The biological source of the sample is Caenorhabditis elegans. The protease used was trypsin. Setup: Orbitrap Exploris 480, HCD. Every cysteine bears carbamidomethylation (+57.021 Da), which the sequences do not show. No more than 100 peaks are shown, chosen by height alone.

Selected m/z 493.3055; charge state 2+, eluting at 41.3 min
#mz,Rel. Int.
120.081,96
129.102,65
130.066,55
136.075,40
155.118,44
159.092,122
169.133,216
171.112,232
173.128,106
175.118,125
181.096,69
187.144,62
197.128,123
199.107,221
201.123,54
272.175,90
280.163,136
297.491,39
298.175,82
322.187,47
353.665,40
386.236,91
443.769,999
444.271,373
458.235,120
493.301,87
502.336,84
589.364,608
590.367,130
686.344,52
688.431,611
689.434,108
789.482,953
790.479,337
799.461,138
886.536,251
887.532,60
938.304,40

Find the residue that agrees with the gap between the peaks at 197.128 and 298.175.
The two peaks differ by 101.047; this matches threonine (T), residue mass 101.048.

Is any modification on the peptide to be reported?
Modifications to report: none.

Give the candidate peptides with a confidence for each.
VPTVSTLLR (very high, 99%)

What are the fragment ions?
y8^2+ (443.769), y7 (789.482), y6 (688.431), y5 (589.364), y8^2+ M+1 (444.271), y7 M+1 (790.479), y8 (886.536), internal-PT-CO (171.112), internal-PT (199.107), a2 (169.133), b3-H2O (280.163), y5 M+1 (590.367), y1 (175.118), b2 (197.128), y6 M+1 (689.434), internal-TV-CO (173.128), y7-H2O^2+ (386.236), prec^2+ (493.301), y4 (502.336), b3 (298.175), internal-PT-H2O (181.096), y8 M+1 (887.532), internal-TV (201.123)